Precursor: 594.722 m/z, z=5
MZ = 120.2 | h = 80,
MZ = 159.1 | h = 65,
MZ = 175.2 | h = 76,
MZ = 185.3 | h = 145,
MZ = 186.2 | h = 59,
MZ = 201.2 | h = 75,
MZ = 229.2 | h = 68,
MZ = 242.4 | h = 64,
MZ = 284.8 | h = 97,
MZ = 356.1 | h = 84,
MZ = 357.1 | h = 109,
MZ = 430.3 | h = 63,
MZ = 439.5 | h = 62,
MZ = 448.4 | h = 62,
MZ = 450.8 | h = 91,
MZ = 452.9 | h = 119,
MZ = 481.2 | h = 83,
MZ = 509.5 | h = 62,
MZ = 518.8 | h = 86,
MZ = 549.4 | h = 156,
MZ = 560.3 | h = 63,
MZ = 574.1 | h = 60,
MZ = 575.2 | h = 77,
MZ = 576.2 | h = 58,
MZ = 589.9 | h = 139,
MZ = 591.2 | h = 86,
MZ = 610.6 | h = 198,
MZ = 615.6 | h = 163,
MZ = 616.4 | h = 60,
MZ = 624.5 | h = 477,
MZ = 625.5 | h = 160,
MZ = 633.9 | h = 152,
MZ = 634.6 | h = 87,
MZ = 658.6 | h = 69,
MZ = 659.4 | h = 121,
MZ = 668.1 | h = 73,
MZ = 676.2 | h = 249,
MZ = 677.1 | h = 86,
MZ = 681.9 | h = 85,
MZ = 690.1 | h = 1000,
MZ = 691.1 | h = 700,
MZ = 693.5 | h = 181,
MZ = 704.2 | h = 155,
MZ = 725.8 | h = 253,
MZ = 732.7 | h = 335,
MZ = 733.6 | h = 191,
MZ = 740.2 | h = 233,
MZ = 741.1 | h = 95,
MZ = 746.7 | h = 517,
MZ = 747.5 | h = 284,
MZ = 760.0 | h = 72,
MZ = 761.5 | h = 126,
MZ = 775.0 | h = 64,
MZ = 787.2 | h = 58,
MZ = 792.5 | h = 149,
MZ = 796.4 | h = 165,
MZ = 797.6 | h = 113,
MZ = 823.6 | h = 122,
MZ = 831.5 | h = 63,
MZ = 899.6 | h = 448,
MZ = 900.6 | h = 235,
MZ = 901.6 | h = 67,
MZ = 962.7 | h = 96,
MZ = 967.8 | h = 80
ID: ASARPLPARPETMLVIDDHPIVMQGVR, 0.95
Modified residues: none | Molecular formula: C129H217N39O37S2 | Calculated mass: 2968.5739 Da | Bond coverage: 13 of 26 | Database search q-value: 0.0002 | Measured neutral mass: 2968.574 Da | Residues whose order the peaks leave open: A1-S2, A3-P5, A8-P10, V15-I16, P20-V26
Assignments: 159.1: b2, 175.2: y1, 242.4: b5 2+, 509.5: b10 2+, 518.8: y9 2+, 574.1: b11 2+, 575.2: y15 3+, 591.2: precursor-H2O 5+, 624.5: b12 2+, 633.9: y11 2+, 690.1: b13 2+, 693.5: b7, 740.2: y13 2+, 746.7: b14 2+, 760.0: y20 3+, 792.5: y21 3+, 796.4: y14 2+ or b15 2+, 899.6: y8, 900.6: y8 isotope, 967.8: b18 2+

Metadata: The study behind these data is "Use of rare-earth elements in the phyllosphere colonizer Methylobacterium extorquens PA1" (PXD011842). Organism of origin: Methylorubrum extorquens PA1. Conditions of this sample: strain: PA1; material: bacterial cells. The sample was digested using trypsin. The mass spectrometer used was Orbitrap Fusion, with HCD as the fragmentation method. The fragment scans are low resolution (about ±0.5 m/z).